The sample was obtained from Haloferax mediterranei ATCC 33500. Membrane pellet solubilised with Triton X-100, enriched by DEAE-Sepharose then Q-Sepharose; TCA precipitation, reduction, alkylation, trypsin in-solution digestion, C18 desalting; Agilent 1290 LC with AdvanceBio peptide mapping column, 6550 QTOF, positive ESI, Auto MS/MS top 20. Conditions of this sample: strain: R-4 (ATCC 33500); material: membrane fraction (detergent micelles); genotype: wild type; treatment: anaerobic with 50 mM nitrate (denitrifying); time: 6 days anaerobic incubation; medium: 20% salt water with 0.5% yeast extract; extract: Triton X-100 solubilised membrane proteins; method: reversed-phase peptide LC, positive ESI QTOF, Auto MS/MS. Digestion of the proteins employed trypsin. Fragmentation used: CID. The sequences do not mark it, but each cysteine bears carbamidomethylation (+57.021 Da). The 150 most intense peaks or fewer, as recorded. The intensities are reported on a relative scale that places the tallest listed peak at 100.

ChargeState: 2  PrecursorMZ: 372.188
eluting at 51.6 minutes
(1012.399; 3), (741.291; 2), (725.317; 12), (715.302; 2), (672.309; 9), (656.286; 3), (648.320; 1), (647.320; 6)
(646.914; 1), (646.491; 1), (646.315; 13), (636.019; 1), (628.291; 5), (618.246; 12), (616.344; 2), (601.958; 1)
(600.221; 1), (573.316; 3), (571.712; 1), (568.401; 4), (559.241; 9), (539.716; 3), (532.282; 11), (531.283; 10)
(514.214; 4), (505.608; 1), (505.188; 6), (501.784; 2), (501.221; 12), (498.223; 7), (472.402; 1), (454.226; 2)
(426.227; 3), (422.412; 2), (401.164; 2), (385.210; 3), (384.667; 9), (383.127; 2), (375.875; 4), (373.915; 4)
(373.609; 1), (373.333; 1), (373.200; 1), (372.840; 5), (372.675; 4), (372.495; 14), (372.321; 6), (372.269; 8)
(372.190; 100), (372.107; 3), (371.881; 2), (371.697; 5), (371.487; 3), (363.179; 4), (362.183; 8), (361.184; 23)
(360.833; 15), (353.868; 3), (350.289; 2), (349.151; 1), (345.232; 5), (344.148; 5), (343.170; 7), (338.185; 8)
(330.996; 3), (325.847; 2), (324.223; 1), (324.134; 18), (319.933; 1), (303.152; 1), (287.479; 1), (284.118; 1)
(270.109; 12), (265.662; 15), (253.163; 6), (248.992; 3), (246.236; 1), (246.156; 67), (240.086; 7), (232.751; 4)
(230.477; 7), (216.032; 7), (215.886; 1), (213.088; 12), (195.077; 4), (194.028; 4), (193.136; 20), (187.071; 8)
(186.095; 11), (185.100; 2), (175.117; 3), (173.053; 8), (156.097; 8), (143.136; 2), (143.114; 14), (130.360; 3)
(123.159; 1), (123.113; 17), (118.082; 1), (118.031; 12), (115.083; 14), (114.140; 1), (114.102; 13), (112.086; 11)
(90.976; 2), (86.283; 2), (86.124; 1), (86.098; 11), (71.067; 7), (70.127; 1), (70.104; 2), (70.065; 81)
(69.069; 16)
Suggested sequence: PDGIDAR
Certainty: highly likely, 95%
Modified residues: none
Share of listed intensity explained: 43%
Bond coverage: 6 of 6
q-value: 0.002
Cleavage: one end was not made by the enzyme
Ion assignments:
70.065 imm. P
86.098 imm. L/I
112.086 imm. R-NH3
175.117 y1
195.077 b2-H2O
213.088 b2
246.156 y2
270.109 b3
343.170 y3-H2O
361.184 y3
363.179 precursor-H2O++
372.190 precursor++
498.223 b5
531.283 y5
646.315 y6
647.320 y6 13C
648.320 y6 13C2